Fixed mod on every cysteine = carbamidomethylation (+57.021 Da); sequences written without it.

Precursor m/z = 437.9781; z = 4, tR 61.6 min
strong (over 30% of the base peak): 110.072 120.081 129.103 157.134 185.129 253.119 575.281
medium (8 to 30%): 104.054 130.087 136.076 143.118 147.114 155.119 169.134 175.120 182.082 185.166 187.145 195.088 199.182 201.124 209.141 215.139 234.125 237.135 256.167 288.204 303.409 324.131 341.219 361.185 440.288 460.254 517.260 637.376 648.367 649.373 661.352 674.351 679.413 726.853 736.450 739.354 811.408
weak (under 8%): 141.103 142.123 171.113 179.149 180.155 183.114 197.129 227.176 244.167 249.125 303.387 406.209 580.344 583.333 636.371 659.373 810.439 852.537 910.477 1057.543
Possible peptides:
#1 KAPGNSHFVHVDVGER	almost certain
Mods: none | Chemical formula: C76H117N25O23 | Share of listed intensity explained: 29% | Bond coverage: 10 of 15 | Protein: Thioredoxin domain-containing protein 17 (cl, Q9VMQ9) | Taxon: Drosophila melanogaster | Observed mass: 1747.883 Da | Order not shown by the fragments: K1-A2, G4-H7, G14-E15
Assignments:
- 110.07: imm. H
- 120.08: imm. F
- 175.12: y1
- 183.11: b2-NH3
- 361.19: y3
- 406.21: y7^2
- 460.25: y4
- 517.26: y14^3
- 575.28: y5
- 674.35: y6
- 726.85: y13^2
- 811.41: y7
- 910.48: y8
- 1057.54: y9

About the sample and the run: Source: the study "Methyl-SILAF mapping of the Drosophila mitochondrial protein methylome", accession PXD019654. Sample origin: Drosophila melanogaster. Cleavage enzyme: trypsin. Precursor fragmentation: HCD.